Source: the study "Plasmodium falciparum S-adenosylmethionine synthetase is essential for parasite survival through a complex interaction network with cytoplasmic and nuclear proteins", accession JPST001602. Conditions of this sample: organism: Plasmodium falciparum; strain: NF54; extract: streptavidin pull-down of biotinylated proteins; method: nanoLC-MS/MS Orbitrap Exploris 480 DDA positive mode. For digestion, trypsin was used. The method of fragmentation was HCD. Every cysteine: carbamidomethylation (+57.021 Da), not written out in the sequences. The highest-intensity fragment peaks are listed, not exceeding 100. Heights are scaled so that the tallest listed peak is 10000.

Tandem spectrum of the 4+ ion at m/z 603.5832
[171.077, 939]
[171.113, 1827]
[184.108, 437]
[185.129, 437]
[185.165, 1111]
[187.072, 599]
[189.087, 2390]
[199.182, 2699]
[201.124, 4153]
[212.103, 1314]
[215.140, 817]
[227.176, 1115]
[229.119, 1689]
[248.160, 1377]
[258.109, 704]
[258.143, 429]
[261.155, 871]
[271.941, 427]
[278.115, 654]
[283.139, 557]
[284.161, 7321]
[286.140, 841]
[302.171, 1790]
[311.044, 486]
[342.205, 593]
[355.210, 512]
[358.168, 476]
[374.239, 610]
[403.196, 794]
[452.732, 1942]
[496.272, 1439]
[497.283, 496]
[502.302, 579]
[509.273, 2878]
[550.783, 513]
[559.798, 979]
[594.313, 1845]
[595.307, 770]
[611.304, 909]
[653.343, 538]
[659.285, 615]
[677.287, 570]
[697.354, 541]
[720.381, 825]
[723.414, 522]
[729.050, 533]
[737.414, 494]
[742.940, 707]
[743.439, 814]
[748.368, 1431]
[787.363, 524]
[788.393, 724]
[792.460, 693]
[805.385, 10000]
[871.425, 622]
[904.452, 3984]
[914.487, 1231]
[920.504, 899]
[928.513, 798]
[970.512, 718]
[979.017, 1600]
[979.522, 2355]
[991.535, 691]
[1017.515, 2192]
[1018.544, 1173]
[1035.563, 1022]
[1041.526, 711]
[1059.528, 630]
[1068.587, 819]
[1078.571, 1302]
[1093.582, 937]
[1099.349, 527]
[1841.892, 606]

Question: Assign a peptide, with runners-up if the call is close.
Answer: {"ILDLEEDVLNKEKEQLQLNK": "99%"}

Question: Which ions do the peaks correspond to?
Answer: 199.182 [a2] | 227.176 [b2] | 261.155 [y2] | 342.205 [b3] | 374.239 [y3] | 502.302 [y4] | 697.354 [b12-18^2] | 729.050 [y18^3] | 742.940 [y12^2] | 743.439 [y6] | 792.460 [y13^2] | 914.487 [y15^2] | 970.512 [y16-17^2] | 979.017 [y16^2] | 979.522 [y16^2+i] | 1035.563 [y17^2]
Apparently also in the isolation window: STLVGHDTFTK/2 at m/z 603.31, with 189.087 [b2] | 248.160 [y2] | 302.171 [b3] | 611.304 [y5] | 748.368 [y6] | 805.385 [y7] | 904.452 [y8]